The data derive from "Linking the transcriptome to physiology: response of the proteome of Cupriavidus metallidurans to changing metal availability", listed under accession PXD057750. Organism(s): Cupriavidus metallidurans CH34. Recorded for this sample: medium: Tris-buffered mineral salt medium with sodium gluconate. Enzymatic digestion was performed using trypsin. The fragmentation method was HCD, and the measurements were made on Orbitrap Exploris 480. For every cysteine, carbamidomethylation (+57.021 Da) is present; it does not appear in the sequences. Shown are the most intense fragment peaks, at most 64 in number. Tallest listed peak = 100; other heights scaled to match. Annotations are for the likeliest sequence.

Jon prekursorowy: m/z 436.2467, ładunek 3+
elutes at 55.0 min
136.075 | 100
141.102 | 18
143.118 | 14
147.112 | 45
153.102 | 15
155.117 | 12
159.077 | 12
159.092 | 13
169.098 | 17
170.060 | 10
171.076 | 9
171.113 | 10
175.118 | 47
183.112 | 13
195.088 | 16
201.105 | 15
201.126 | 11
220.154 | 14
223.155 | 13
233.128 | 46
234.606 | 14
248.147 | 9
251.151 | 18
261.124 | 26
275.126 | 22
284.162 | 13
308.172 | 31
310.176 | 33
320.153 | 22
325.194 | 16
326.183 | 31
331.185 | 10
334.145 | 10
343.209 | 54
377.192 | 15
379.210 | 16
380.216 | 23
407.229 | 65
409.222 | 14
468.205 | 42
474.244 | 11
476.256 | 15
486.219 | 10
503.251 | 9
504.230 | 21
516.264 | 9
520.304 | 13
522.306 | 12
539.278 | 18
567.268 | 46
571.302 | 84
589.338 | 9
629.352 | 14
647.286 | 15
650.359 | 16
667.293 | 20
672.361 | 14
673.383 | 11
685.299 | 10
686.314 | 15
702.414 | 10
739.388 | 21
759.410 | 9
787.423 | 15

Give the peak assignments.
136.075 (imm(Y)); 407.229 (y3); 147.112 (y1); 310.176 (y2); 308.172 (internal-GLH); 379.210 (internal-HIQ); 650.359 (b6); 787.423 (b7); 409.222 (b4); 520.304 (y4); 159.077 (b2); 522.306 (b5); 516.264 (internal-HIQH)

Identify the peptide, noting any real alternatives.
TGLHIQHIPYK, 99%